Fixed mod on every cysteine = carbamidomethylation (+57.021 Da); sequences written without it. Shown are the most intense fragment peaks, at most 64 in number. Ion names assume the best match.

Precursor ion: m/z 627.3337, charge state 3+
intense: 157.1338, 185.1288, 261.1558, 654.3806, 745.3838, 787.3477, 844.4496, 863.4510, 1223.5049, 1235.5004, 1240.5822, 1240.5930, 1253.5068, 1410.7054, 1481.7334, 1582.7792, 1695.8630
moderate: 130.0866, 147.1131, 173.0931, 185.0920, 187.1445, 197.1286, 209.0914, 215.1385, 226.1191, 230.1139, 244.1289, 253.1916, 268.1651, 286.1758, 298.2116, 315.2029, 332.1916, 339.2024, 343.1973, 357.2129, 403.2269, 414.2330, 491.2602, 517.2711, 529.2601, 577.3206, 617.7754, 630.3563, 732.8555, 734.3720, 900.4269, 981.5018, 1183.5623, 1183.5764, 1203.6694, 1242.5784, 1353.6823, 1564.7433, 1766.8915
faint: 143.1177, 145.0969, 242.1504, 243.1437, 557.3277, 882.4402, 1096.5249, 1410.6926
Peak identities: {"y1 +K": 147.1131, "y2 +N": 261.1558, "y3 +A": 332.1916, "y4 +A": 403.2269, "y5 +N": 517.2711, "y6 +L": 630.3563, "y7 +D": 745.3838, "y8 +V": 844.4496, "y9 +H": 981.5018, "y9(2+)": 491.2602, "y10 +D": 1096.5249, "y11 +S": 1183.5764, "y12 +G": 1240.5930, "y13 +I": 1353.6823, "y14 +G": 1410.6926, "y15 +A": 1481.7334, "y16 +T": 1582.7792, "y17 +I": 1695.8630, "y18 +A": 1766.8915, "b2 +IA": 185.1288, "b3 +I": 298.2116, "y1-NH3": 130.0866, "y2-H2O": 243.1437, "y2-NH3": 244.1289, "y15-NH3(2+)": 732.8555, "a2": 157.1338, "TA-CO internal": 145.0969, "TA internal": 173.0931, "IT-CO internal": 187.1445, "IT-H2O internal": 197.1286, "IT internal": 215.1385, "TAG internal": 230.1139, "AGI internal": 242.1504, "AIT-H2O internal": 268.1651, "AIT internal": 286.1758, "ITAG internal": 343.1973, "AITA internal": 357.2129}
Candidate: IAITAGIGSDHVDLNAANK
Probability: 99%
Close rivals: n/a
Cleavages seen: 18 of 18; Stretches of unproven order: none

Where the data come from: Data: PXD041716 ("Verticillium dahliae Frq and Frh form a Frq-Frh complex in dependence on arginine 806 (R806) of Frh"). Sample source (organism): Verticillium dahliae JR2. The sample: strain: JR2; material: mycelium; medium: simulated xylem medium; time: 2 days; extract: GFP pull-down eluate. Enzyme: trypsin. Acquisition was done on Q Exactive HF. Fragment peaks have been charge-reduced to 1+ wherever their charge could be determined.